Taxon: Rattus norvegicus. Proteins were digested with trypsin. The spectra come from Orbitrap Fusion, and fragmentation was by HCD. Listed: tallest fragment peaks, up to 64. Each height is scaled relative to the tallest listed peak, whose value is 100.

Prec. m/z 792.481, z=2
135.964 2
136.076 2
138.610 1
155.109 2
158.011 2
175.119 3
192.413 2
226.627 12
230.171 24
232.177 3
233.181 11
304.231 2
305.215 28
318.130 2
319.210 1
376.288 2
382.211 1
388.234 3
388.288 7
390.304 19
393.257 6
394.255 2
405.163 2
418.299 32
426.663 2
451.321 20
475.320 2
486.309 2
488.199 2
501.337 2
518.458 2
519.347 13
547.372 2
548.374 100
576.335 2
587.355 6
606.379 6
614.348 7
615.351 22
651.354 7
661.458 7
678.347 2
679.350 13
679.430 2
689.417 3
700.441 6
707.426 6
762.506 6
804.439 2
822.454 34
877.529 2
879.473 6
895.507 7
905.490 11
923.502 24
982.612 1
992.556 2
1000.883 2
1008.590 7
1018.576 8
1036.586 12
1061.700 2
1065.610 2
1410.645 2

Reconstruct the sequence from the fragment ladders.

The precursor m/z of 792.481 at charge 2+ translates to a neutral mass of 1582.947 Da.

y ions in order from the C-terminus, measured from water plus a proton (19.018):
y1 451.321: +432.303 = K(+304.21)
y2 548.374: +97.053 = P
y3 661.458: +113.084 = L/I
y4 762.506: +101.048 = T
y5 877.529: +115.023 = D
y7 1065.610: +188.081 = a gap, perhaps G + M, or S + T
What remains between the final y ion and the whole peptide (MH+)? 518.34 = a gap, perhaps L/I + T, after taking off the terminal +304.21

b series, reading in from the N-terminus, initial value a proton (1.007):
b1 418.299: +417.292 = L/I with the terminal +304.21
b2 519.347: +101.048 = T
b3 606.379: +87.032 = S
b4 707.426: +101.047 = T
b5 822.454: +115.028 = D
b6 923.502: +101.048 = T
b7 1036.586: +113.084 = L/I
From: last b ion; to: whole peptide (MH+ - H2O); difference: 529.36 = a gap, perhaps K(+304.21) + P

For the matched peptide, [+304.2071]-LTSTDTLPK[+304.2071], the calculated mass is 1582.943 Da. Caveat: nothing in these steps tells L from I.

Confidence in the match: 99%
Marked peaks: y1 +K[+304.2071] at 451.32, y2 +P at 548.37, y3 +L at 661.46, y4 +T at 762.51, y5 +D at 877.53, y7 +ST at 1065.61, b1 +[+304.2071]-L at 418.30, b2 +T at 519.35, b3 +S at 606.38, b4 +T at 707.43, b5 +D at 822.45, b6 +T at 923.50, b7 +L at 1036.59, b2-H2O at 501.34, b4-H2O at 689.42, b5-H2O at 804.44, b6-H2O at 905.49, b7-H2O at 1018.58, a1 at 390.30, a4 at 679.43, a6 at 895.51, a7 at 1008.59, internal TDT at 318.13, internal TSTD at 405.16, cleaved tag at 305.22